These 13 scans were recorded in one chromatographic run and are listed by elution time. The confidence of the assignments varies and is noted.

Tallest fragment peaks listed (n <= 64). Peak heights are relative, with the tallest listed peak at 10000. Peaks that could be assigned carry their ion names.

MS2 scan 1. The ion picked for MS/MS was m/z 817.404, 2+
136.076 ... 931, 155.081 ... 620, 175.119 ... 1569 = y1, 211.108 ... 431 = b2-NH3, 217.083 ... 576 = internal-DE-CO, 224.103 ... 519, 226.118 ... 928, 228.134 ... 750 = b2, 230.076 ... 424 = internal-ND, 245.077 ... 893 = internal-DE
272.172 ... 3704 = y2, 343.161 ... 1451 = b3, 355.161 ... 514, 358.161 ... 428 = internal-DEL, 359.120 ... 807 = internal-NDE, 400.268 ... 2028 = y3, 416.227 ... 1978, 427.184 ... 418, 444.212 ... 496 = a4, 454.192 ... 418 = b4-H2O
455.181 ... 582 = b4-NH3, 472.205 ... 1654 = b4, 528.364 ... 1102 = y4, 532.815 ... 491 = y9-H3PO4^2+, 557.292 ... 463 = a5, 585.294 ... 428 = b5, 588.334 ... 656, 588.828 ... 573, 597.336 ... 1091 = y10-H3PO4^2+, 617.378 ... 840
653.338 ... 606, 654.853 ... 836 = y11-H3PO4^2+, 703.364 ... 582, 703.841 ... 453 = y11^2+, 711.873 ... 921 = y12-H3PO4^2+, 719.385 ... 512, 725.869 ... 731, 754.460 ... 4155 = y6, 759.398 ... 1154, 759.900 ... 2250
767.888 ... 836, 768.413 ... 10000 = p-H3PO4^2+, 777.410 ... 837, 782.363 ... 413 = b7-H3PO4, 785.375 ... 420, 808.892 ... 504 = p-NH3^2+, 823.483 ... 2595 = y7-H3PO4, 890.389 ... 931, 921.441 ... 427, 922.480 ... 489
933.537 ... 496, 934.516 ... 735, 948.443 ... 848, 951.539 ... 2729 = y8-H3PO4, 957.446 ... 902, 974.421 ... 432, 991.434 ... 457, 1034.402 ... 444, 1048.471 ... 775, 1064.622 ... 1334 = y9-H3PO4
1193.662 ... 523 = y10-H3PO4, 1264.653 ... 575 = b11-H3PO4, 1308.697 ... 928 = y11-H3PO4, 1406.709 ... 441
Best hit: LNDELQS[+79.9663]PEKKPR [99%]
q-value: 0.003; Species: Mus musculus; Precursor neutral mass: 1632.793 Da

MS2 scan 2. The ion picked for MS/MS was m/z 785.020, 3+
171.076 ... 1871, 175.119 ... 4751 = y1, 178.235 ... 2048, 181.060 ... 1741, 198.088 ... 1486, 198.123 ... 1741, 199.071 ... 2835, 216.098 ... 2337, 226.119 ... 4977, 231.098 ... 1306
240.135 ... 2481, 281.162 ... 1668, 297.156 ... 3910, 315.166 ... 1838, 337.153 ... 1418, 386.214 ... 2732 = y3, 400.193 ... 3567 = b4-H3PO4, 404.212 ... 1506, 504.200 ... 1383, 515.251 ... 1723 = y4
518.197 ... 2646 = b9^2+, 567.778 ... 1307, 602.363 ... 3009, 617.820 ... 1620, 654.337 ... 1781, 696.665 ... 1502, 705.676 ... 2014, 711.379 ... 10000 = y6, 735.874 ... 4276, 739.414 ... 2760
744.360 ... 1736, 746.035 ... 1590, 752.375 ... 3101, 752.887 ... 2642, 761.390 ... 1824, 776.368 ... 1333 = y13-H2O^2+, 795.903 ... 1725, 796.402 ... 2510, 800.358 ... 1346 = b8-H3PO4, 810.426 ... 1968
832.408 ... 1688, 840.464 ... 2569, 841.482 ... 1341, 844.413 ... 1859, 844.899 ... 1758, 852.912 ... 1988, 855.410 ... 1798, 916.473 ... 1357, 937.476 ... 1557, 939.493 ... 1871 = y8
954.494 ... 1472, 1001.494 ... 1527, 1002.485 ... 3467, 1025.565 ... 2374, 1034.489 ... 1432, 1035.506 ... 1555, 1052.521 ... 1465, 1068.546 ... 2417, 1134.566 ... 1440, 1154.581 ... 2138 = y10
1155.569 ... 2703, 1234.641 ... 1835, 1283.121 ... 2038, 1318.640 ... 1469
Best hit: SRSS[+79.9663]PSTDHYSQEVPVEPNR via the M+1 peak [40%]; alternatively S[+79.9663]RSSPSTDHYSQEVPVEPNR via the M+1 peak [30%]; alternatively SRS[+79.9663]SPSTDHYSQEVPVEPNR via the M+1 peak [5%]; alternatively another sequence or form [25%]
The doubt is over which residue is modified.
Precursor neutral mass: 2352.038 Da (M+1 peak)

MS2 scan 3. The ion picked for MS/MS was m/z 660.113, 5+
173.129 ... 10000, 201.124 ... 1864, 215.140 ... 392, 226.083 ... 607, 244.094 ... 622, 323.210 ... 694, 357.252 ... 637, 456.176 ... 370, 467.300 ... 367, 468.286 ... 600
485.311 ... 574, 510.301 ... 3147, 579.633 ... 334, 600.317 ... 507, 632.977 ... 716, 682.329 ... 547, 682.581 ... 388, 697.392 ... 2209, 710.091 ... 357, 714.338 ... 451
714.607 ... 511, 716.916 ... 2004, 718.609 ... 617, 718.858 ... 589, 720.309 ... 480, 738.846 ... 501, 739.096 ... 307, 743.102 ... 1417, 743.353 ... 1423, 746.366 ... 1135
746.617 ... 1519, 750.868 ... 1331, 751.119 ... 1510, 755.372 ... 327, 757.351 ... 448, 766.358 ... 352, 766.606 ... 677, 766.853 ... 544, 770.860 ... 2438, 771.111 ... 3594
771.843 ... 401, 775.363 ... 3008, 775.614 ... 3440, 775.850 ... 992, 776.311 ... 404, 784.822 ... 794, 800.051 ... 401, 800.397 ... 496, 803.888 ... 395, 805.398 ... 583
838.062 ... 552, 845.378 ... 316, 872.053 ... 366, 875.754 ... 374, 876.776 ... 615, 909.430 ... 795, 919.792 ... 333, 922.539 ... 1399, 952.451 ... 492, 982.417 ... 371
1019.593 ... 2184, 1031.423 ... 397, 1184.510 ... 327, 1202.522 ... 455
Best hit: not identified
Precursor neutral mass: 3295.529 Da

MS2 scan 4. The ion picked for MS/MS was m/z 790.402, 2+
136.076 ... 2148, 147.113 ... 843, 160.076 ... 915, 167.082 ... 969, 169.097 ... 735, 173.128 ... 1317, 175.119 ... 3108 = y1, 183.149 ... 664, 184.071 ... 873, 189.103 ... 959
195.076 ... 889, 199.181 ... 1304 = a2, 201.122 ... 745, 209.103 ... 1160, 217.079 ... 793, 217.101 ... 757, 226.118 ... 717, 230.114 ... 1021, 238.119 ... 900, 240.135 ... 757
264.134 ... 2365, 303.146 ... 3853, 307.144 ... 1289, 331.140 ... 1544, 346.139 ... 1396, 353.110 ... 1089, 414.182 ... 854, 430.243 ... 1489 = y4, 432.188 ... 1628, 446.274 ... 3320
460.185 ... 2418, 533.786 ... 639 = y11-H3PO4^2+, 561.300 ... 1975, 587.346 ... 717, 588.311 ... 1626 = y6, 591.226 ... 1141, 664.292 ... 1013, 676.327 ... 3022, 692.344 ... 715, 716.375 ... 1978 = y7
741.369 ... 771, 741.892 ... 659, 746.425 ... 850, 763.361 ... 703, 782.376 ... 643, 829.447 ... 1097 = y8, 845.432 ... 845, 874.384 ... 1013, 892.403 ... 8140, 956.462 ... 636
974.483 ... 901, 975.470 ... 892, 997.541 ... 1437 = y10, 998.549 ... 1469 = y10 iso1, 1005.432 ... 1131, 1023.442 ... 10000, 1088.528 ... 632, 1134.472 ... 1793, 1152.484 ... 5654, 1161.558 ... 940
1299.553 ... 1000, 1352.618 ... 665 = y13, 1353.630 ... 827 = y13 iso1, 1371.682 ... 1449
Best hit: LLSTS[+79.9663]PALQGTPASR via the M+1 peak [85%]; alternatively another sequence or form [15%]
Species: Mus musculus; Precursor neutral mass: 1578.789 Da (M+1 peak)

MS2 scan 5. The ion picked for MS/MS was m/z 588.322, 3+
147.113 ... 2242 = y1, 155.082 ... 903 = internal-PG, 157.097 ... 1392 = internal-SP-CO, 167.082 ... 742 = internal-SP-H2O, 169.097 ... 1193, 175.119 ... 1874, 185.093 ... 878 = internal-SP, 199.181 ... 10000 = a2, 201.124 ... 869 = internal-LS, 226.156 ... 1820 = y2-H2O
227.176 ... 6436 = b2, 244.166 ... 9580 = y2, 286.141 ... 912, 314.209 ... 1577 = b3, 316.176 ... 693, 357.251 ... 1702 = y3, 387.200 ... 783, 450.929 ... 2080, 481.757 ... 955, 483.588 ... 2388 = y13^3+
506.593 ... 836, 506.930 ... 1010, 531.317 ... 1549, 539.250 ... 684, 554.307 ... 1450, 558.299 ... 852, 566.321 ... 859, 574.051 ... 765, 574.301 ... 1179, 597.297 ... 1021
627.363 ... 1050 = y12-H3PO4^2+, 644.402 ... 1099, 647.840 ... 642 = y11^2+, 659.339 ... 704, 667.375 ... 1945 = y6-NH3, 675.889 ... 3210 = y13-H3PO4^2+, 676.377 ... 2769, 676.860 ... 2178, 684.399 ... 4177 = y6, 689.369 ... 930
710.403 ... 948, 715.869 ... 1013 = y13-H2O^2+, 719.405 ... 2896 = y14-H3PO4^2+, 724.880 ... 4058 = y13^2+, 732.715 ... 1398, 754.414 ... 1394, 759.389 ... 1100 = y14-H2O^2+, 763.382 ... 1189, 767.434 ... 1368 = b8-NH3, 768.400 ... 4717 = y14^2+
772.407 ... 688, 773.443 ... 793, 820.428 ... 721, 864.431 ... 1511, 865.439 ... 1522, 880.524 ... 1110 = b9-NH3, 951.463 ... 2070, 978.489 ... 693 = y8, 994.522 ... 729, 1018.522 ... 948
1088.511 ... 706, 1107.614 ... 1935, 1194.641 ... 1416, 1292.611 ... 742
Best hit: LLSPGTSKIT[+79.9663]PTELPK via the M+1 peak [95%]
Species: Mus musculus; Precursor neutral mass: 1761.944 Da (M+1 peak)

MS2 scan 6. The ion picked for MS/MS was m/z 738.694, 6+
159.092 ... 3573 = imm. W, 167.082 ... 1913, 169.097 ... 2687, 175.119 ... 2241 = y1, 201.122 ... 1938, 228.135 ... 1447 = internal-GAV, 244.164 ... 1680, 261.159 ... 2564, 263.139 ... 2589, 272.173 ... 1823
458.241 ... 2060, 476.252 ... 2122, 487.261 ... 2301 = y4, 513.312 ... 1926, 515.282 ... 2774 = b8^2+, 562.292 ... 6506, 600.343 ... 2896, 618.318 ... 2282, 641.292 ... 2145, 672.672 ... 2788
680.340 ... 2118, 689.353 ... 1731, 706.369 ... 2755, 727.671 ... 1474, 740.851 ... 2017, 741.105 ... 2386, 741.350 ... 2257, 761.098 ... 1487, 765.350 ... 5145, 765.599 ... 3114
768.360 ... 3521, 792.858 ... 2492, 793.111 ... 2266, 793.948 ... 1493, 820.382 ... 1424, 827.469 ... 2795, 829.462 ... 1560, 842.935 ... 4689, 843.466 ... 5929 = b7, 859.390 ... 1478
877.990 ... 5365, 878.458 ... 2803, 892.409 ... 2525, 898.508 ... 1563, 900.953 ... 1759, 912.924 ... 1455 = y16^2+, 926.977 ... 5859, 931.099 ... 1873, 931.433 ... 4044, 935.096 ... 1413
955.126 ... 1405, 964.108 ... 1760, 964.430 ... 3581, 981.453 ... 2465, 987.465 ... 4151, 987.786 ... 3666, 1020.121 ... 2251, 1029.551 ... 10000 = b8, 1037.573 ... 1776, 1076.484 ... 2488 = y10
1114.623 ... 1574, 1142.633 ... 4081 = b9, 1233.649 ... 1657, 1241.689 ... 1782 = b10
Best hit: LIRPEYAWIVQPAS[+79.9663]GAVSDRPGASPKRN[+0.9840]HDGEC[+57.0215]TAAPTNR via the M+1 peak [40%]; alternatively LIRPEYAWIVQPASGAVSDRPGAS[+79.9663]PKRNHDGEC[+57.0215]TAAPTNR via the M+2 peak [10%]; alternatively another sequence or form [50%]
Precursor neutral mass: 4426.120 Da (M+1 peak)

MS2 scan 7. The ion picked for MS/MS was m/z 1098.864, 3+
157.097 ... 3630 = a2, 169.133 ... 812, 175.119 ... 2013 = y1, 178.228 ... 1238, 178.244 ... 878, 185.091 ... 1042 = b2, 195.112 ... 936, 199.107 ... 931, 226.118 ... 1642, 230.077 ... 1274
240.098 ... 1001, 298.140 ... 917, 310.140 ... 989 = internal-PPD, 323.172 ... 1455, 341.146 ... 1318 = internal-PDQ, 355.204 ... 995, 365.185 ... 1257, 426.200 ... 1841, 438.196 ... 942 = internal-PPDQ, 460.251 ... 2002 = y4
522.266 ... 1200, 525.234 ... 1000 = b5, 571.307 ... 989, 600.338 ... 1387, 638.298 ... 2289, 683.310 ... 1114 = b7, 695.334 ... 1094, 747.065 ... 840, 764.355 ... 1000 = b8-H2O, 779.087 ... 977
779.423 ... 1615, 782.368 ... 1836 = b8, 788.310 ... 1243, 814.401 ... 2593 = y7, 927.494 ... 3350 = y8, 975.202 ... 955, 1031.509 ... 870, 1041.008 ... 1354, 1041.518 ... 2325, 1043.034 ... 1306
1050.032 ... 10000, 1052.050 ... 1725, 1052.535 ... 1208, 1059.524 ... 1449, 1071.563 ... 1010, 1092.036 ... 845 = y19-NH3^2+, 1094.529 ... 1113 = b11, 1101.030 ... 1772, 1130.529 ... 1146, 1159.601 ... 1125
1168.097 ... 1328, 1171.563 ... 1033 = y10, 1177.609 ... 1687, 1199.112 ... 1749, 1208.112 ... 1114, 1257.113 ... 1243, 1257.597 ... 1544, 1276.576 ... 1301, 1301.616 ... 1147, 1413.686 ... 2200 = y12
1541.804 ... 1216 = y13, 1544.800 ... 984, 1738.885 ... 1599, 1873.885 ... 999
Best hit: SPPDQSAVPNTPPST[+79.9663]PVKLEEDLPQEPTSR via the M+1 peak [45%]; alternatively SPPDQSAVPNTPPS[+79.9663]TPVKLEEDLPQEPTSR via the M+1 peak [15%]; alternatively SPPDQSAVPN[+0.9840]TPPS[+79.9663]TPVKLEEDLPQEPTSR [15%]; alternatively SPPDQSAVPNT[+79.9663]PPSTPVKLEEDLPQEPTSR via the M+1 peak [10%]
Species: Mus musculus; Precursor neutral mass: 3293.570 Da (M+1 peak)

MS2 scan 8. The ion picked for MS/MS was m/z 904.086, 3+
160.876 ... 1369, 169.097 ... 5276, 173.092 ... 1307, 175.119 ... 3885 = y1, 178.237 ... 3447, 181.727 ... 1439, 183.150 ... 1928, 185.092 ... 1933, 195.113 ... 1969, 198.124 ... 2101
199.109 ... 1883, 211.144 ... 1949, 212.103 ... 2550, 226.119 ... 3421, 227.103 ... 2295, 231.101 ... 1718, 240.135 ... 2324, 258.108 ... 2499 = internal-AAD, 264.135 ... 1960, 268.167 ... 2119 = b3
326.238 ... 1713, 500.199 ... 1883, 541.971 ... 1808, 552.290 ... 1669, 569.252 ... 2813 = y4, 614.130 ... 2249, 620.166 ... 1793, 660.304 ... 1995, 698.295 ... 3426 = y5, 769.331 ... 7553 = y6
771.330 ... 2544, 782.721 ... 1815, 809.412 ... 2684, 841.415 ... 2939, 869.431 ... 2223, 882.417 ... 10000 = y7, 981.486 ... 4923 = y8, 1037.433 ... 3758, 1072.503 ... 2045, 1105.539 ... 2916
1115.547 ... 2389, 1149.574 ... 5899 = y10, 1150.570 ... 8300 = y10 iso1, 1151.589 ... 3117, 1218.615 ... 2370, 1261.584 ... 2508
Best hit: LGPPSS[+79.9663]PSAADKEENPAVLAESC[+57.0215]FR via the M+1 peak [60%]; alternatively LGPPSSPS[+79.9663]AADKEENPAVLAESC[+57.0215]FR via the M+1 peak [15%]; alternatively LGPPS[+79.9663]SPSAADKEENPAVLAESC[+57.0215]FR via the M+1 peak [10%]
The doubt is over which residue is modified.
Species: Mus musculus; Precursor neutral mass: 2709.236 Da (M+1 peak)

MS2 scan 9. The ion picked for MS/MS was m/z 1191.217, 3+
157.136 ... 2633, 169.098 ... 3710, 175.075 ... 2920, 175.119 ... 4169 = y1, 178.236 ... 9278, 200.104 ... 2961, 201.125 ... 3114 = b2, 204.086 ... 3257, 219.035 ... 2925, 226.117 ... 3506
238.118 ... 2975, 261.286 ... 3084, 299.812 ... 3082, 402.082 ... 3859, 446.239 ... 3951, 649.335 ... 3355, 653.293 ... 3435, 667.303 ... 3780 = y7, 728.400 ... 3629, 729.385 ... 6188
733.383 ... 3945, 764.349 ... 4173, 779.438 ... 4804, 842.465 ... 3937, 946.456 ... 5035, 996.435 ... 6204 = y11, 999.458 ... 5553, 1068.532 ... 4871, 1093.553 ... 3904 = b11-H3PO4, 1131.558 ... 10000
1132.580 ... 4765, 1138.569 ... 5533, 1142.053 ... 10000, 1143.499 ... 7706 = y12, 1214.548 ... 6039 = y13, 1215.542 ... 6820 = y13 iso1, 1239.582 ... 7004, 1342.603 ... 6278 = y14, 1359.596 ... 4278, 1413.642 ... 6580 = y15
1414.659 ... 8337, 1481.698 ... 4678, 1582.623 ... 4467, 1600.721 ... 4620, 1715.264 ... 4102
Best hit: SLAPESVQTT[+79.9663]PPAPSAQQTWAQAFGGSQGSSSSSR via the M+1 peak [35%]; alternatively SLAPES[+79.9663]VQTTPPAPSAQQTWAQAFGGSQGSSSSSR via the M+1 peak [30%]; alternatively SLAPESVQT[+79.9663]TPPAPSAQQTWAQAFGGSQGSSSSSR via the M+1 peak [10%]; alternatively S[+79.9663]LAPESVQTTPPAPSAQQTWAQAFGGSQGSSSSSR via the M+1 peak [5%]; alternatively another sequence or form [20%]
The doubt is over which residue is modified.
Species: Mus musculus; Precursor neutral mass: 3570.629 Da (M+1 peak)

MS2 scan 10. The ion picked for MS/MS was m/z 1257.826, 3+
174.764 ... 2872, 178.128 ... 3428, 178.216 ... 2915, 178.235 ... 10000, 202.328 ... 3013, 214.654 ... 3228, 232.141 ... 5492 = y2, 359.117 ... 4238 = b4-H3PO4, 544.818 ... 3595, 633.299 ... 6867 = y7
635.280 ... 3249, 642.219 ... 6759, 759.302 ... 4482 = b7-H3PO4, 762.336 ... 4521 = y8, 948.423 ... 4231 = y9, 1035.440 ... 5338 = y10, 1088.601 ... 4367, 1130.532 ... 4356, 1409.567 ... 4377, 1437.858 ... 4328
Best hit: S[+79.9663]SDSWDVWGSGSASNNKNSNSDGWESWEGASGEGR via the M+2 peak [10%]; alternatively SSDS[+79.9663]WDVWGSGSASNNKNSNSDGWESWEGASGEGR via the M+2 peak [10%]; alternatively SS[+79.9663]DSWDVWGSGSASNNKNSNSDGWESWEGASGEGR via the M+2 peak [5%]; alternatively SSDSWDVWGSGSASNNKNS[+79.9663]N[+0.9840]SDGWESWEGASGEGR via the M+1 peak [5%]; alternatively another sequence or form [70%]
Precursor neutral mass: 3770.456 Da (M+2 peak)

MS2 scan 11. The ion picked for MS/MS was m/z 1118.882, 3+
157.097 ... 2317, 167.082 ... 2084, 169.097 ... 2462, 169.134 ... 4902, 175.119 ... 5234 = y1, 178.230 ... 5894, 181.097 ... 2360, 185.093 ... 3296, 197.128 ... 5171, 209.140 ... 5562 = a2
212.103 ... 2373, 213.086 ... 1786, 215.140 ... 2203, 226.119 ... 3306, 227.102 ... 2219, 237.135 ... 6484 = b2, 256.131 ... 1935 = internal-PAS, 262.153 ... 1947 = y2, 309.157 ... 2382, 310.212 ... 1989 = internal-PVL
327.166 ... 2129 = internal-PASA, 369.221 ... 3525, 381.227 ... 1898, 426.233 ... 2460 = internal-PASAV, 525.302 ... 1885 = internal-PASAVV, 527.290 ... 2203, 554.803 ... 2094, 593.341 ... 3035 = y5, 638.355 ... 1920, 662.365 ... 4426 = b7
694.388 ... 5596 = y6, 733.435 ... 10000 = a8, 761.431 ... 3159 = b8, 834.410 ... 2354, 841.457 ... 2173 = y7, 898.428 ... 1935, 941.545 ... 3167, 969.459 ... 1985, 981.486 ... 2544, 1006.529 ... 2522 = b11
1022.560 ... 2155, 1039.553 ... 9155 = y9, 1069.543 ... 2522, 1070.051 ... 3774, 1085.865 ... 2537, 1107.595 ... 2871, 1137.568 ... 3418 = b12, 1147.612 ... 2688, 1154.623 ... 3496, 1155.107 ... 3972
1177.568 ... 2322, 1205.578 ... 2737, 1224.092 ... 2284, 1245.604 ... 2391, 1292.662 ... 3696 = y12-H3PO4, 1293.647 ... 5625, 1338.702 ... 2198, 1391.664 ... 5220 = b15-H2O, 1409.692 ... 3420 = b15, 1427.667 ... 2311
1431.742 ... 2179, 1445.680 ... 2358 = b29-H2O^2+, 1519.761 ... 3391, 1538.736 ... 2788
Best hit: HVPASAVVSSAMNSAPVLGTSPSS[+79.9663]PTFTFALSR via the M+1 peak [65%]; alternatively HVPASAVVSSAMNSAPVLGTSPS[+79.9663]SPTFTFALSR via the M+1 peak [15%]; alternatively another sequence or form [20%]
The doubt is over which residue is modified.
Precursor neutral mass: 3353.624 Da (M+1 peak)

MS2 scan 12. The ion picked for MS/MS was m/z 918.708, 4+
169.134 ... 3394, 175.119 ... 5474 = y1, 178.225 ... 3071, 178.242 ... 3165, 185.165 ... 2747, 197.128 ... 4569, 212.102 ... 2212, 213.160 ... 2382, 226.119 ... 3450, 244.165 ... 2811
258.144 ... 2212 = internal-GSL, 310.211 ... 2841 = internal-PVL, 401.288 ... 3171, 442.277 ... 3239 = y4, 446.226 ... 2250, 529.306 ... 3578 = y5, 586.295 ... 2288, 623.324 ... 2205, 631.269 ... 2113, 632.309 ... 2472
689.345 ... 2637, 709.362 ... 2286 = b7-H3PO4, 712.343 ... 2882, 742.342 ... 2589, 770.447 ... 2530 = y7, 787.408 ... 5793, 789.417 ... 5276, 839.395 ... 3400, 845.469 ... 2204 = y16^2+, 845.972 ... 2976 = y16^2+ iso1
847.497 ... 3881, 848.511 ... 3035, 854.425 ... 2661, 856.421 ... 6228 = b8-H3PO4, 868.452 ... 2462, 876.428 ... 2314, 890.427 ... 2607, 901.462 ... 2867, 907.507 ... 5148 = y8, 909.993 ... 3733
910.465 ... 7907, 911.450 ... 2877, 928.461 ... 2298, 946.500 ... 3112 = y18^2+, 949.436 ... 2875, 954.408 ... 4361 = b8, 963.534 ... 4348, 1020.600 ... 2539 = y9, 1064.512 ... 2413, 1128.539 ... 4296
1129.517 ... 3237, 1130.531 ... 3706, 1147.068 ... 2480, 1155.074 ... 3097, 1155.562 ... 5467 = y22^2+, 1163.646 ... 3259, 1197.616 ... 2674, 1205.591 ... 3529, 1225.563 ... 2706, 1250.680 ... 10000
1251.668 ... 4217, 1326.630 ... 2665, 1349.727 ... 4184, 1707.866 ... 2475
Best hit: QLS[+79.9663]PTEAFPVLVGDMDN[+0.9840]SGSLNAQVIHQLSPGLR [35%]; alternatively QLS[+79.9663]PTEAFPVLVGDMDNSGSLNAQVIHQLSPGLR via the M+1 peak [30%]; alternatively QLS[+79.9663]PTEAFPVLVGDMDNSGSLN[+0.9840]AQVIHQLSPGLR [10%]; alternatively QLSPT[+79.9663]EAFPVLVGDMDNSGSLNAQVIHQLSPGLR via the M+1 peak [5%]; alternatively another sequence or form [20%]
Species: Mus musculus; Precursor neutral mass: 3670.803 Da

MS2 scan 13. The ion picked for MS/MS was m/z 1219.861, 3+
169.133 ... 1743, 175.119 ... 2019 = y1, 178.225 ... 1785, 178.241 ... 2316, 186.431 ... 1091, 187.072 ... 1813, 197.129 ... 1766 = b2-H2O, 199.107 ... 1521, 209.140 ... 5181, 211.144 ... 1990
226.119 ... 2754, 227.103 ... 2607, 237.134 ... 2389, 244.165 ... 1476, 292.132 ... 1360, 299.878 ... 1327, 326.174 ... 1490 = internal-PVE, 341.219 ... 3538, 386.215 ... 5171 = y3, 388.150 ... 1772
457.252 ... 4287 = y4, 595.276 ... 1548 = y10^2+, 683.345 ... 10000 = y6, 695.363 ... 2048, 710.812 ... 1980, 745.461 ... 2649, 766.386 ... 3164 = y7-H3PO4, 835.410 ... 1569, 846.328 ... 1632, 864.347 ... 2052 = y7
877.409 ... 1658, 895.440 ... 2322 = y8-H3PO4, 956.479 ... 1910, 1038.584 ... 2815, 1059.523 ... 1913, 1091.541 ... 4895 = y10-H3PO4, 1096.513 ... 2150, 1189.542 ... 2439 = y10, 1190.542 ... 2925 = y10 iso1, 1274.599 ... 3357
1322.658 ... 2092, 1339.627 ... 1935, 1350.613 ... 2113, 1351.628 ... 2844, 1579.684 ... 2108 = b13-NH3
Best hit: LTYSQETC[+57.0215]ENLQEMLGELFT[+79.9663]PVET[+79.9663]PEAPNR via the M+1 peak [25%]; alternatively LT[+79.9663]YSQETC[+57.0215]ENLQEMLGELFTPVET[+79.9663]PEAPNR via the M+1 peak [15%]; alternatively LTYS[+79.9663]QETC[+57.0215]ENLQEMLGELFTPVET[+79.9663]PEAPNR via the M+1 peak [10%]; alternatively LTYSQET[+79.9663]C[+57.0215]ENLQEMLGELFTPVET[+79.9663]PEAPNR via the M+1 peak [5%]; alternatively another sequence or form [45%]
The doubt is over which residue is modified.
Precursor neutral mass: 3656.561 Da (M+1 peak)

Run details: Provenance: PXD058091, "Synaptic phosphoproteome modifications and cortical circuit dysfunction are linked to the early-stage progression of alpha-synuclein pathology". The sample analysed here came from Mus musculus. The sample: strain: C57; material: sensorimotor cortex homogenate; treatment: monomeric alpha-synuclein (control); time: 3 months post-injection; extract: phosphopeptide enrichment (PolyMAC). Enzyme: trypsin. Fragmentation: HCD; instrument: Orbitrap Fusion Lumos.